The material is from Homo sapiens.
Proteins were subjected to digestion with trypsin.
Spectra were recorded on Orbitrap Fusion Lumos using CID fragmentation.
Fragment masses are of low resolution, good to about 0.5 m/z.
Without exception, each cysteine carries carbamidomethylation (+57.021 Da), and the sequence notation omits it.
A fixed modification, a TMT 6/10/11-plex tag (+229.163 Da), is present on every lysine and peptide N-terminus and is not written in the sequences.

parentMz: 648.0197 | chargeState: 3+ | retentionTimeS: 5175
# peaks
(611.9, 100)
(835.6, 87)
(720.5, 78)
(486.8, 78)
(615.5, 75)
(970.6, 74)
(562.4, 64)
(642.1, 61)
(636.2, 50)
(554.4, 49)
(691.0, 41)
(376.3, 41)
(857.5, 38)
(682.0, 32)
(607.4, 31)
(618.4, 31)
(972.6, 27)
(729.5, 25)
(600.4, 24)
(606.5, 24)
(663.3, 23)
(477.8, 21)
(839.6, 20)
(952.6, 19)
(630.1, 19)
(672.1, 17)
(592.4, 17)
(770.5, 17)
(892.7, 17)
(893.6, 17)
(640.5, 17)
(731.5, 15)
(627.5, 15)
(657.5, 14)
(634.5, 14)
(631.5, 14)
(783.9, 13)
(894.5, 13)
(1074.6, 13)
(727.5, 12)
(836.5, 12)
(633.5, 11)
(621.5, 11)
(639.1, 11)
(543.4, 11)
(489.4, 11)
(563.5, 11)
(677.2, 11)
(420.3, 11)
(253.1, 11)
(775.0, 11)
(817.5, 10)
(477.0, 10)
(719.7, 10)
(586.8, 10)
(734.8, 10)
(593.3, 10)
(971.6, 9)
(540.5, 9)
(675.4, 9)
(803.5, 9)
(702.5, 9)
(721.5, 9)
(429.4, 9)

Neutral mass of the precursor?
It comes to 1941.037 Da, via (m/z − 1.00728) × 3.

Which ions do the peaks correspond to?
- 376.3: y(1) +K
- 562.4: y(2) +W
- 720.5: y(4) +GT
- 835.6: y(5) +D
- 972.6: y(6) +H
- 486.8: y(6)^2
- 543.4: y(7)^2 +I
- 672.1: y(10)^2 +GLS
- 600.4: b(4)
- 657.5: b(5) +G
- 770.5: b(6) +L
- 857.5: b(7) +S
- 970.6: b(8) +I
- 554.4: b(9)^2 +H
- 611.9: b(10)^2 +D
- 640.5: b(11)^2 +G
- 691.0: b(12)^2 +T
- 783.9: b(13)^2 +W
- 817.5: y(5)-18
- 839.6: b(7)-18
- 420.3: b(7)-18^2
- 952.6: b(8)-18
- 631.5: b(11)-18^2
- 682.0: b(12)-18^2
- 775.0: b(13)-18^2
- 429.4: b(7)^2 or y(9)^3
- 642.1: prec-18^3
- 563.5: y(2) iso1
- 721.5: y(4) iso1
- 836.5: y(5) iso1
- 971.6: b(8) iso1

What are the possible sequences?
SGPEGLSIHDGTWK
ID confidence: almost certain

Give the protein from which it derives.
Saccharopine dehydrogenase-like oxidoreductase (SCCPDH, Q8NBX0), residues 185 to 198.

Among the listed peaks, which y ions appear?
y1, y2, y4, y5, y6, y7 and y10.